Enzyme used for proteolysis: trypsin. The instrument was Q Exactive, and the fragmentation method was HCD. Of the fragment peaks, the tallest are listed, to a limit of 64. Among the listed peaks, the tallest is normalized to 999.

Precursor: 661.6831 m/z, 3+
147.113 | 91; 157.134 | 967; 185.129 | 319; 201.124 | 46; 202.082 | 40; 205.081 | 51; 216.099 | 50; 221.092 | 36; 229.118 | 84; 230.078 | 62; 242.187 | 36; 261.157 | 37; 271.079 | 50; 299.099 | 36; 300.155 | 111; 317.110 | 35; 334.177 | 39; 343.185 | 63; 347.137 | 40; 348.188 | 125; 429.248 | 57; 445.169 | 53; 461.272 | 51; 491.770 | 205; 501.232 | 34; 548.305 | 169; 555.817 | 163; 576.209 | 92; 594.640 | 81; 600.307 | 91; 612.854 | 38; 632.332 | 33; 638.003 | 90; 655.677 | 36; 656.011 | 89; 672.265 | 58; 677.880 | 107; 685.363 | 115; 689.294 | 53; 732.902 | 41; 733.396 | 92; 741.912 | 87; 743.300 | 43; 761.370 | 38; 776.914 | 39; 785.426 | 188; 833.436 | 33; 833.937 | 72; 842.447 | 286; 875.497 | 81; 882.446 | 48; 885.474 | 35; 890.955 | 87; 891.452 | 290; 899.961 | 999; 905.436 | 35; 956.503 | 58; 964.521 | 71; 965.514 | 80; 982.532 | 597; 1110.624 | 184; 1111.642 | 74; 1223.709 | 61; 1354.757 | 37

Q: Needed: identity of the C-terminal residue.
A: The residue is lysine (K).

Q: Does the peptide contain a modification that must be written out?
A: No modifications to list.

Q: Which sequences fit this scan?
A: ALDNSQMIKPSLHSLSNK
Conf.: 0.99
Next best: -

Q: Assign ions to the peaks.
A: y1 147.113 | y2 261.157 | y3 348.188 | y4 461.272 | y5 548.305 | y6 685.363 | y6++ 343.185 | y8 885.474 | y9 982.532 | y9++ 491.770 | y10 1110.624 | y10++ 555.817 | y11 1223.709 | y12 1354.757 | y12++ 677.880 | y13++ 741.912 | y14++ 785.426 | y15++ 842.447 | y16++ 899.961 | y16+++ 600.307 | y17++ 956.503 | y17+++ 638.003 | b2 185.129 | b3 300.155 | b5 501.232 | y6-H2O++ 334.177 | y9-H2O 964.521 | y9-NH3 965.514 | y13-H2O++ 732.902 | y13-NH3++ 733.396 | y14-NH3++ 776.914 | y15-H2O++ 833.436 | y15-NH3++ 833.937 | y16-H2O++ 890.955 | y16-NH3++ 891.452 | b7-NH3 743.300 | a2 157.134 | parent-H2O+++ 655.677 | parent-NH3+++ 656.011 | internal SL 201.124 | internal NS 202.082 | internal SQ 216.099 | internal LD 229.118 | internal DN 230.078 | internal IK 242.187 | internal DNS-H2O 299.099 | internal DNS 317.110 | internal SQM 347.137 | internal DNSQ 445.169